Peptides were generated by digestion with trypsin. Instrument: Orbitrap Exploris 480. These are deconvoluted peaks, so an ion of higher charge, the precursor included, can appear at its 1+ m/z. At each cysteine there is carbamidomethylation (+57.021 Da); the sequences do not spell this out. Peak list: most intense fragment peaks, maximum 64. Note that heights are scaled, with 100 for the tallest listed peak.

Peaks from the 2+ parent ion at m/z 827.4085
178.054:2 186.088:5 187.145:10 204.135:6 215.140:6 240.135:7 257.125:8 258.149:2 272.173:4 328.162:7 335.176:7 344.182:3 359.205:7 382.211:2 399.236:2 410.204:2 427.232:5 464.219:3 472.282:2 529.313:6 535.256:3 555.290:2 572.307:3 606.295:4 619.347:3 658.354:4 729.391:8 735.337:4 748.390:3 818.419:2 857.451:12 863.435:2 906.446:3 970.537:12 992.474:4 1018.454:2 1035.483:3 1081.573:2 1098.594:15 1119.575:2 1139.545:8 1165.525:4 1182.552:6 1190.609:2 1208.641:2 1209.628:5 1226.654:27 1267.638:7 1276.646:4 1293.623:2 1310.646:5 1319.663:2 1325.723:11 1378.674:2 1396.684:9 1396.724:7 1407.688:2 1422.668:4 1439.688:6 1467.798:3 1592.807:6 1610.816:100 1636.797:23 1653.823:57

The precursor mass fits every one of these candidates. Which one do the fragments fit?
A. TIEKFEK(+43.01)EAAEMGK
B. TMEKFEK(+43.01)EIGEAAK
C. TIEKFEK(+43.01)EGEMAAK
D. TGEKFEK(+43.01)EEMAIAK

Final answer: A, TIEKFEK(+43.01)EAAEMGK.

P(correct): 90%
Labelled peaks: 187.145 [a2] | 204.135 [y2] | 215.140 [b2] | 335.176 [y3] | 344.182 [b3] | 464.219 [y4] | 472.282 [b4] | 535.256 [y5] | 606.295 [y6] | 619.347 [b5] | 735.337 [y7] | 748.390 [b6] | 906.446 [y8] | 1018.454 [y9-NH3] | 1035.483 [y9] | 1119.575 [b9] | 1165.525 [y10-NH3] | 1182.552 [y10] | 1190.609 [b10] | 1293.623 [y11-NH3] | 1310.646 [y11] | 1319.663 [b11] | 1422.668 [y12-NH3] | 1439.688 [y12] | 1653.823 [precursor]